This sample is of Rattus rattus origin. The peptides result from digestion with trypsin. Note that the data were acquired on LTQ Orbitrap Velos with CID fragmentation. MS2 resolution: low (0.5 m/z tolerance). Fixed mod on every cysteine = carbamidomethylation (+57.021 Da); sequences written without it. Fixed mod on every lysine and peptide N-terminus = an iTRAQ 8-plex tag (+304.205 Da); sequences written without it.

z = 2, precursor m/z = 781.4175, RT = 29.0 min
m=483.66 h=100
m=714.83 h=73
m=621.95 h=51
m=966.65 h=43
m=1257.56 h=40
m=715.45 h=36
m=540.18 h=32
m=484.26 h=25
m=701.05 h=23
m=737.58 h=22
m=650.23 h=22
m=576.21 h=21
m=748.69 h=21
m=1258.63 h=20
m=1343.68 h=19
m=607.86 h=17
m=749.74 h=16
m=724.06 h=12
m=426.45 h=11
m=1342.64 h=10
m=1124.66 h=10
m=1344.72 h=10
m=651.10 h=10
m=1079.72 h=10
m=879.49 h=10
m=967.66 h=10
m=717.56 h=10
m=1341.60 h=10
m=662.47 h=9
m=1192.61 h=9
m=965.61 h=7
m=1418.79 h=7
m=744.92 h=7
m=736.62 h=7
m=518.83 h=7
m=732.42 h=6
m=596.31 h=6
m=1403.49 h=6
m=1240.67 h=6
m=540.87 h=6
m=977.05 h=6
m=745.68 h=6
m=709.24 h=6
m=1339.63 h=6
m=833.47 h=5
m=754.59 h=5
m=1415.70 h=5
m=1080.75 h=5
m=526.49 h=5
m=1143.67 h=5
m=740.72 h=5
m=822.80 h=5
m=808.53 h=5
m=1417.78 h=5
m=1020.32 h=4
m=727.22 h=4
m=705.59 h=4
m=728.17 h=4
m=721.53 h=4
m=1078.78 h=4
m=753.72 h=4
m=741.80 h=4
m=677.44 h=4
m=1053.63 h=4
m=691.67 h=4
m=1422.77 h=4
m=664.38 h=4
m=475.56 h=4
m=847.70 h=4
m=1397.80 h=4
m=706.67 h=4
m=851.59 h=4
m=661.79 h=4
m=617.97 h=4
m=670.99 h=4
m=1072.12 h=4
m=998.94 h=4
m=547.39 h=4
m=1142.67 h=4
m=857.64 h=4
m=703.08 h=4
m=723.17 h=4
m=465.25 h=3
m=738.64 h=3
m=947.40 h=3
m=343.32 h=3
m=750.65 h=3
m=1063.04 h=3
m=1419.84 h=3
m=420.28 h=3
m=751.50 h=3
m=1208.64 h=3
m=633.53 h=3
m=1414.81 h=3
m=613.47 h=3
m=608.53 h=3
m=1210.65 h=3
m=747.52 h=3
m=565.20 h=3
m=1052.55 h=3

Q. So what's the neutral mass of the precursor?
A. Taking the proton mass 1.00728 off the m/z and then multiplying by 2 gives 1560.820 Da.

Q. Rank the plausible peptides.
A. KNDIYGED (0.98)

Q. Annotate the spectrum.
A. {"y4-H2O": 465.25, "y5": 596.31, "b5 2+": 621.95, "b7 2+": 714.83, "b1": 737.58, "b1 13C": 738.64, "b2": 851.59, "b3": 966.65, "b3 13C": 967.66, "b4": 1079.72, "b4 13C": 1080.75}

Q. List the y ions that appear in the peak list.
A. y5.

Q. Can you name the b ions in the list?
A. b1, b2, b3, b4, b5 and b7.

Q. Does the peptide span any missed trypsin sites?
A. n = 1; after K1.

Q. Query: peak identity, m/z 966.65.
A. m/z 966.65, ion b3, the first 3 residues (KND), charge 1+.